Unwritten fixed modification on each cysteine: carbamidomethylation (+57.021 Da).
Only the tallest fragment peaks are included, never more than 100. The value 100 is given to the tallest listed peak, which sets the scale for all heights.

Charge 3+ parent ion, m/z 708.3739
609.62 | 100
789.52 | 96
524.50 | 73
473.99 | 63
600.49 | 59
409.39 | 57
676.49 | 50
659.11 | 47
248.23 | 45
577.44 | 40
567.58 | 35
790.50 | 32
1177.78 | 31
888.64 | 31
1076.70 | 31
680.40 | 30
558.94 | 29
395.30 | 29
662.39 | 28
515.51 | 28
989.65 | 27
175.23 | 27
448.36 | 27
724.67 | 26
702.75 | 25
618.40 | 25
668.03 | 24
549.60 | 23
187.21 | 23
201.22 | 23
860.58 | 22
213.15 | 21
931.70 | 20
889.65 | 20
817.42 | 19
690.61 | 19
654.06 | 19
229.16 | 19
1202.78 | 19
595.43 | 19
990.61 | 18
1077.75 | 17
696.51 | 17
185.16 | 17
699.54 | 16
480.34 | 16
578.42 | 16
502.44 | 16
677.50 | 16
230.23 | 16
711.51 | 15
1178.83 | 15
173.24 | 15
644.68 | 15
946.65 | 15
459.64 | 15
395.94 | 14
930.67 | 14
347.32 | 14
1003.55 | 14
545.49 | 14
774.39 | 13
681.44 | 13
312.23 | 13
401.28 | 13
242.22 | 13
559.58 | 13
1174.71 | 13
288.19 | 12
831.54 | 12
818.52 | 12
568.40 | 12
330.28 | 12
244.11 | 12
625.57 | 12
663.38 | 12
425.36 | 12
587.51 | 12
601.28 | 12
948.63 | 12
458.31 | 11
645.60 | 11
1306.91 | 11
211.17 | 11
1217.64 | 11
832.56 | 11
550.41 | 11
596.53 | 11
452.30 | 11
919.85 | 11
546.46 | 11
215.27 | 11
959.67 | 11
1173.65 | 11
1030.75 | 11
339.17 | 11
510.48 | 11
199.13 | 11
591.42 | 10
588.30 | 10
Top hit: (+27.99)-LSGGHSLHETSTVLVETVTK, more likely than not, 80% or LS(+27.99)GGHSLHETSTVLVETVTK, less likely, 5%
Source protein: Filamin-C (FLNC, Q14315)
Peak annotations (first sequence):
* 201.22 = a2
* 211.17 = b2-H2O
* 229.16 = b2
* 248.23 = y2
* 330.28 = y3-NH3
* 347.32 = y3
* 409.39 = b8²⁺
* 448.36 = y4
* 452.30 = a5
* 473.99 = b9²⁺
* 480.34 = b5
* 515.51 = b10-H2O²⁺
* 524.50 = b10²⁺
* 567.58 = b11²⁺
* 577.44 = y5
* 578.42 = y5 iso1
* 609.62 = b12-H2O²⁺
* 618.40 = b12²⁺
* 654.06 = y12²⁺
* 662.39 = b7-H2O
* 663.38 = b7-H2O iso1
* 668.03 = b13²⁺
* 676.49 = y6
* 677.50 = y6 iso1
* 680.40 = b7
* 681.44 = b7 iso1
* 702.75 = precursor-H2O³⁺
* 724.67 = b14²⁺
* 789.52 = y7
* 790.50 = y7 iso1
* 817.42 = b8
* 818.52 = b8 iso1
* 888.64 = y8
* 889.65 = y8 iso1
* 919.85 = y17²⁺
* 989.65 = y9
* 990.61 = y9 iso1
* 1076.70 = y10
* 1077.75 = y10 iso1
* 1177.78 = y11
* 1178.83 = y11 iso1
* 1217.64 = b12-H2O

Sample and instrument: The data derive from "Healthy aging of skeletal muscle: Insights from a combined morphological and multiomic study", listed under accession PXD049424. This sample is of Homo sapiens origin. Cryosections lysed in SDS buffer with sonication, reduced (TCEP), alkylated (IAA), S-Trap trypsin digestion; nano-LC C18 120 min gradient, DIA acquisition on Orbitrap with iRT standards; MaxQuant library-based LFQ. Enzymatic digestion was performed using trypsin. The measurements used Orbitrap Fusion Lumos as the mass spectrometer and HCD for fragmentation. Fragment masses are of low resolution, good to about 0.5 m/z.